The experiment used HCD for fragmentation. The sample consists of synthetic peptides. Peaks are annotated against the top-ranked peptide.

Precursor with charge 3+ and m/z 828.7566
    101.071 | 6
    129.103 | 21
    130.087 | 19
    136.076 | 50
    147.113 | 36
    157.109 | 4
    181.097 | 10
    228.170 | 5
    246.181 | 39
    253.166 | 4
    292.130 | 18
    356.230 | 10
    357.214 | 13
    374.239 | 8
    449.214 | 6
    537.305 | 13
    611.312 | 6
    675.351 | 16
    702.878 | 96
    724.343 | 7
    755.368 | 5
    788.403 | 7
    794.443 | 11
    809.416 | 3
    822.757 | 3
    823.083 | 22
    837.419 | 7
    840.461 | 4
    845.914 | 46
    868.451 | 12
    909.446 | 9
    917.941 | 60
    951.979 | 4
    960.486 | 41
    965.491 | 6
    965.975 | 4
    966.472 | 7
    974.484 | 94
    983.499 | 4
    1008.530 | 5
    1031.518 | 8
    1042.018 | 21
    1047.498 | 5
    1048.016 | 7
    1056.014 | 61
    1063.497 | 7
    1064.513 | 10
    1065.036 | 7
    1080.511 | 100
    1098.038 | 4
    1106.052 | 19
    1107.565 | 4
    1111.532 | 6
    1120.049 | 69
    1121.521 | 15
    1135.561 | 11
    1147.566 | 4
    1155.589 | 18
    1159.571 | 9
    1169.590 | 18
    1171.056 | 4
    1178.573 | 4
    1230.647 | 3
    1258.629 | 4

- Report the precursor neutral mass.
  Applying (m/z − 1.00728) × 3 yields 2483.248 Da.

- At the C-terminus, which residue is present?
  The residue is lysine (K).

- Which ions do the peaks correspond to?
  b(8) 1080.511, y(12)(2+) 702.878, b(16)(2+) 974.484, b(18)(2+) 1120.049, b(17)(2+) 1056.014, b(15)(2+) 917.941, imm Y 136.076, b(13)(2+) 845.914, y(2) 246.181, y(1) 147.113, parent-NH3(3+) 823.083, y(1)-H2O 129.103, y(1)-NH3 130.087, int(YQ) 292.130, b(10)(2+) 675.351, y(4) 537.305, y(3)-NH3 357.214, y(10) 1135.561, y(7) 794.443, y(3)-H2O 356.230, y(3) 374.239, b(5) 724.343, b(6) 837.419, b(16)-NH3(2+) M+1 966.472, b(12)(2+) 788.403, b(18)-NH3(2+) 1111.532, b(3) 449.214, imm Q 101.071, b(7) 965.491, y(2)-H2O 228.170, b(17)-NH3(2+) 1047.498, b(16)-NH3(2+) 965.975, parent-H2O(3+) 822.757

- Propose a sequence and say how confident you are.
  RYEFQIQDLRPEDSGIYQVK
Match confidence: firm, 99%

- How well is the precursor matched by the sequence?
  The theoretical m/z is 828.7554, which gives an error of +1.4 ppm.

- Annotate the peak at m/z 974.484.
  The ion observed at m/z 974.484 is b(16)(2+). It represents the first 16 residues (RYEFQIQDLRPEDSGI), charge 2+.

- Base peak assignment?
  At m/z 1080.511 the ion is b(8), which denotes the first 8 residues (RYEFQIQD), charge 1+.